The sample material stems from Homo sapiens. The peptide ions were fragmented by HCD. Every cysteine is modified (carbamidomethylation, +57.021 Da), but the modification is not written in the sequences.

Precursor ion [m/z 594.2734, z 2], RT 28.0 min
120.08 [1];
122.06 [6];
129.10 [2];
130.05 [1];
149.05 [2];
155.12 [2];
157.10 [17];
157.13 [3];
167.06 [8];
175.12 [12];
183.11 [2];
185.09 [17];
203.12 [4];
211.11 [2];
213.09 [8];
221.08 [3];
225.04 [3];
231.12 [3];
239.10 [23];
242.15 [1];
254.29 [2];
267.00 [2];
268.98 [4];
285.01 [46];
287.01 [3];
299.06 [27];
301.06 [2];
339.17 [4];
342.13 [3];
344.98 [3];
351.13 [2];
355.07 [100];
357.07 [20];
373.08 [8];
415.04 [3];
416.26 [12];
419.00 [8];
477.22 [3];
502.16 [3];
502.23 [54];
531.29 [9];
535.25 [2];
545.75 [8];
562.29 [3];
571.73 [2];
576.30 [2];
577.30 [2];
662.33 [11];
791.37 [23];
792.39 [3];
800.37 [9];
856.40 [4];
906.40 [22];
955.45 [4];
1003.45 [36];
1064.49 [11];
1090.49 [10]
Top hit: PSPDEMDIQR, near certain, 99%
Mods: none; Chemical formula: C48H78N14O19S; Monoisotopic mass: 1186.5288 Da; Error: +2.9 ppm; Explained intensity: 40%; Cleavages seen: 8 of 9; Order not shown by the fragments: I8-Q9
Ion assignments:
120.08 [1] (unassigned);
122.06 [6] (unassigned);
129.10 [2] (unassigned);
130.05 [1] (unassigned);
149.05 [2] (unassigned);
155.12 [2] (unassigned);
157.10 [17] (a2);
157.13 [3] (unassigned);
167.06 [8] (unassigned);
175.12 [12] (y1);
183.11 [2] (unassigned);
185.09 [17] (b2);
203.12 [4] (unassigned);
211.11 [2] (unassigned);
213.09 [8] (unassigned);
221.08 [3] (unassigned);
225.04 [3] (unassigned);
231.12 [3] (unassigned);
239.10 [23] (unassigned);
242.15 [1] (unassigned);
254.29 [2] (unassigned);
267.00 [2] (unassigned);
268.98 [4] (unassigned);
285.01 [46] (unassigned);
287.01 [3] (unassigned);
299.06 [27] (unassigned);
301.06 [2] (unassigned);
339.17 [4] (unassigned);
342.13 [3] (int. PDE);
344.98 [3] (unassigned);
351.13 [2] (unassigned);
355.07 [100] (unassigned);
357.07 [20] (unassigned);
373.08 [8] (unassigned);
415.04 [3] (unassigned);
416.26 [12] (y3);
419.00 [8] (unassigned);
477.22 [3] (unassigned);
502.16 [3] (unassigned);
502.23 [54] (y8++);
531.29 [9] (y4);
535.25 [2] (unassigned);
545.75 [8] (y9++);
562.29 [3] (unassigned);
571.73 [2] (unassigned);
576.30 [2] (unassigned);
577.30 [2] (unassigned);
662.33 [11] (y5);
791.37 [23] (y6);
792.39 [3] (unassigned);
800.37 [9] (unassigned);
856.40 [4] (unassigned);
906.40 [22] (y7);
955.45 [4] (unassigned);
1003.45 [36] (y8);
1064.49 [11] (unassigned);
1090.49 [10] (y9)